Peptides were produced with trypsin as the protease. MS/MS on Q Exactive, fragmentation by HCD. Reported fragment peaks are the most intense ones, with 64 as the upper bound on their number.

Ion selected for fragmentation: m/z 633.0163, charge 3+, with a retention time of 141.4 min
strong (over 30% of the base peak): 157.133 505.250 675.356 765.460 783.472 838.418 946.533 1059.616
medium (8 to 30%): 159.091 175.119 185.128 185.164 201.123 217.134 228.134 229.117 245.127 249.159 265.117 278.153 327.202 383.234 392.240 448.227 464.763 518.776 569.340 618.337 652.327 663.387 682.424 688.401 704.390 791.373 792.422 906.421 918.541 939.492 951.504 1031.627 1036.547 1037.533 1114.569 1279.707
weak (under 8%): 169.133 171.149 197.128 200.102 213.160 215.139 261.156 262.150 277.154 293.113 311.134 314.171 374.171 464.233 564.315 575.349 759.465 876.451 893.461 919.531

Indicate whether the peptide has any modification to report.
No, none to report.

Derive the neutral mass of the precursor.
Applying (m/z − 1.00728) × 3 yields 1896.027 Da.

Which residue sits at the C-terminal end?
Arginine, written R.

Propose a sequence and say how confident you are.
RLEVALTYIYGIGWSR, near certain, 99%

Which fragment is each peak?
175.12 [y1], 262.15 [y2], 448.23 [y3], 505.25 [y4], 618.34 [y5], 675.36 [y6], 838.42 [y7], 951.50 [y8], 1114.57 [y9], 569.34 [b5], 682.42 [b6], 783.47 [b7], 392.24 [b7²⁺], 946.53 [b8], 1059.62 [b9], 1279.71 [b11], 245.13 [y2-NH3], 765.46 [b7-H2O], 383.23 [b7-H2O²⁺], 464.76 [b8-H2O²⁺], 918.54 [a8], 1031.63 [a9], 157.13 [int. AL-CO], 185.13 [int. AL], 197.13 [int. LT-H2O], 201.12 [int. EV-CO], 215.14 [int. LT], 228.13 [int. GIG], 229.12 [int. EV], 249.16 [int. YI-CO], 265.12 [int. TY], 277.15 [int. YI], 159.09 [imm W]

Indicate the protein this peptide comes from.
Small ribosomal subunit protein uS13 (rpsM, O66486), residues 14 to 29.

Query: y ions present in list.
y1, y2, y3, y4, y5, y6, y7, y8 and y9.

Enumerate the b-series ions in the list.
b5, b6, b7, b8, b9 and b11.